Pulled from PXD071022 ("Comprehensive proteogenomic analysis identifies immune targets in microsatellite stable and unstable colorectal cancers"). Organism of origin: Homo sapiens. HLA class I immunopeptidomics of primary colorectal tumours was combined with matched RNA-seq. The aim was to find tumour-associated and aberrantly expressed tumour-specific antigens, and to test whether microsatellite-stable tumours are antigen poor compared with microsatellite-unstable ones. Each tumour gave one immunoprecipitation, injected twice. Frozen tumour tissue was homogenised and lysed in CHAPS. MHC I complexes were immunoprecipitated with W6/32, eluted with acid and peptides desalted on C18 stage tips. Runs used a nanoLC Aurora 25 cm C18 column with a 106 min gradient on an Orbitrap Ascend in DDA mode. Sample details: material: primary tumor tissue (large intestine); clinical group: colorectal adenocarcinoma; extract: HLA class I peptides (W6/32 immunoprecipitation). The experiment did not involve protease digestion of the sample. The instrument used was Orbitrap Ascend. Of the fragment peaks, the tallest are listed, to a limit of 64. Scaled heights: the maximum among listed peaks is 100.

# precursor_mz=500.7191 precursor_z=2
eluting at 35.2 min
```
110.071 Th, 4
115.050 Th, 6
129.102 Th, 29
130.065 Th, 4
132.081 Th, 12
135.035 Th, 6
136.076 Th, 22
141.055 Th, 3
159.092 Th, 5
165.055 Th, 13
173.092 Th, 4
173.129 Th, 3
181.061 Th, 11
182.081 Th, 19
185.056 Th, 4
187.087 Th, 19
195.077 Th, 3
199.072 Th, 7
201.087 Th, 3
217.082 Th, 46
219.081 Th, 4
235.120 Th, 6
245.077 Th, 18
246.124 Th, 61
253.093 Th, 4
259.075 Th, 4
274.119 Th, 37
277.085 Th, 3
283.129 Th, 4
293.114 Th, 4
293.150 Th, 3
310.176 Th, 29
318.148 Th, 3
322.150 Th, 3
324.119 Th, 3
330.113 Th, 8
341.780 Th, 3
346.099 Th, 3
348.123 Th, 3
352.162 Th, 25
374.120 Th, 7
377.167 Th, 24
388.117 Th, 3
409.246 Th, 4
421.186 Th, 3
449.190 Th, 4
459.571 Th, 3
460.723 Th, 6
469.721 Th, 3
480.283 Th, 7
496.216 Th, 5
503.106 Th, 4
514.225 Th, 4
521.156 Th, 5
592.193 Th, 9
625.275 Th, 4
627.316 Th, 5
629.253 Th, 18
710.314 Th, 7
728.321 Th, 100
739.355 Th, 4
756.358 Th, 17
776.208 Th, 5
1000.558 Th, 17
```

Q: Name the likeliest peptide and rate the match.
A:
* DEEM[Oxidation]AVKY (firm, 99%)

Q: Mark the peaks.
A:
* 182.081 = y1 +Y
* 310.176 = y2 +K
* 409.246 = y3 +V
* 480.283 = y4 +A
* 627.316 = y5 +M[Oxidation]
* 756.358 = y6 +E
* 245.077 = b2 +DE
* 374.120 = b3 +E
* 521.156 = b4 +M[Oxidation]
* 592.193 = b5 +A
* 293.150 = y2-NH3
* 217.082 = a2
* 318.148 = internal-M[Oxidation]AV
* 330.113 = internal-EM[Oxidation]A-H2O
* 348.123 = internal-EM[Oxidation]A
* 136.076 = Imm-Y

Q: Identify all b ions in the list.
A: b2, b3, b4 and b5.